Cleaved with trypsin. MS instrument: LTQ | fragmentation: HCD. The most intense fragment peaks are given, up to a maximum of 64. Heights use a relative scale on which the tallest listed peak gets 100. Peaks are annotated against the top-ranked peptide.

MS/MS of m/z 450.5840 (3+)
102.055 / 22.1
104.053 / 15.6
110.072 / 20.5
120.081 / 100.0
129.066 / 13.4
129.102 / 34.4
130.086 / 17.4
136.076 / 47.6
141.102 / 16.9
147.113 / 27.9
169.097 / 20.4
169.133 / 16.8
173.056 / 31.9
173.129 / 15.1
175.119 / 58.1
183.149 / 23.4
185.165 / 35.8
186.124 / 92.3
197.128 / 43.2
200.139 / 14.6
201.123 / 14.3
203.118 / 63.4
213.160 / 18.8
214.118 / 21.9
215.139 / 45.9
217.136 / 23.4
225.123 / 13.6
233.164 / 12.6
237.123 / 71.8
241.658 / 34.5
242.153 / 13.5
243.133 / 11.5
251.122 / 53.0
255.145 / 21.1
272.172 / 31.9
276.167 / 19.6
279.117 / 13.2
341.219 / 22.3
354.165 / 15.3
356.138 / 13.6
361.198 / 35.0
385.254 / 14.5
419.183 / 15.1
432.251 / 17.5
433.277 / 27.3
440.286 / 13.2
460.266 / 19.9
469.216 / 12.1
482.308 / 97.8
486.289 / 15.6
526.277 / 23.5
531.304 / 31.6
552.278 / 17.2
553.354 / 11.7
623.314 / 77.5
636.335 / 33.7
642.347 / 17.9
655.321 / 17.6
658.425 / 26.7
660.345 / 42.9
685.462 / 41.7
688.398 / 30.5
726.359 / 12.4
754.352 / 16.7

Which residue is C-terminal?
Arginine, R.

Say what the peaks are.
175.119 = y1; 272.172 = y2; 385.254 = y3; 482.308 = y4; 241.658 = y4 2+; 356.138 = b3; 726.359 = b7; 255.145 = y2-NH3; 104.053 = Imm-M; 110.072 = Imm-H

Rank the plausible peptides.
AHM[Oxidation]LLSGAAPLPR, almost certain, 99%

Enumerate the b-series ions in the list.
b3 and b7.

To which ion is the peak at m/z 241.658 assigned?
The peak at m/z 241.658 is assigned to y4 2+, which represents the last 4 residues (PLPR), charge 2+.

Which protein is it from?
Long chain acyl-CoA synthetase 2 (LACS2, Q9XIA9), residues 388 to 400 (not unique: other genes encoding it, 2).